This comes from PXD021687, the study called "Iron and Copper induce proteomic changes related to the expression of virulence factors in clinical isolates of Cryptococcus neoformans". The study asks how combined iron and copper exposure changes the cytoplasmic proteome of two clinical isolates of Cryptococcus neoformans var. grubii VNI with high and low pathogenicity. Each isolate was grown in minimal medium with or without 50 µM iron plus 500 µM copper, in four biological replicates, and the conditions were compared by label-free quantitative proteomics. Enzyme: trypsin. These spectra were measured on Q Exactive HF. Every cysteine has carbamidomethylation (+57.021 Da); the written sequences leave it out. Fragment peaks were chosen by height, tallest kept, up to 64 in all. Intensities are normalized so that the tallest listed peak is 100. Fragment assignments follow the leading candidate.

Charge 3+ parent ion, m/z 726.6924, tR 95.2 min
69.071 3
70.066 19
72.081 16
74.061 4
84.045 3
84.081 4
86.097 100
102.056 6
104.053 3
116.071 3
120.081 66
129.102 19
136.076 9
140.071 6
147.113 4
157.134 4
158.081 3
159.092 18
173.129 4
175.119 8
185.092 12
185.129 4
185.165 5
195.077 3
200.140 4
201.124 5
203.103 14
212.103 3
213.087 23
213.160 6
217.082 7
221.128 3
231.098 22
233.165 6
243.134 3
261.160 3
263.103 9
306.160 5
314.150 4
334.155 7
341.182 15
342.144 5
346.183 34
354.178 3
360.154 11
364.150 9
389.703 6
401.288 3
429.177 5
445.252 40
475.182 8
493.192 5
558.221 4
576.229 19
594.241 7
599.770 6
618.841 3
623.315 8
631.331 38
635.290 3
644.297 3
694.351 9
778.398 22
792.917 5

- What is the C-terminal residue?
  R, arginine.

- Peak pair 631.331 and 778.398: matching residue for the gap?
  The difference is 147.067, which corresponds to phenylalanine (F), residue mass 147.068.

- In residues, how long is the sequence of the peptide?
  The peptide has 19 residues.

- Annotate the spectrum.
  imm. P 70.066, imm. V 72.081, imm. T 74.061, imm. E-H2O 84.045, imm. K-NH3 84.081, imm. L/I 86.097, a1 102.056, imm. F 120.081, internal AI-CO 157.134, imm. W 159.092, y1 175.119, internal AI 185.129, a2 203.103, internal PN 212.103, b2-H2O 213.087, internal DT 217.082, b2 231.098, internal IF-CO 233.165, internal IF 261.160, internal FD 263.103, internal FW-CO 306.160, internal FW 334.155, internal PDK 341.182, y3 346.183, internal PNAA 354.178, b3-H2O 360.154, internal TFD 364.150, y6 2+ 389.703, y4 445.252, b4-H2O 475.182, b4 493.192, b5-H2O 576.229, b5 594.241, b11-H2O 2+ 599.770, internal PDKPNA 623.315, y5 631.331, b12-H2O 2+ 635.290, b12 2+ 644.297, y6 778.398, y14 2+ 792.917

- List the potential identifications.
    ETFDTPDKPNAAIFWVGNR - 0.99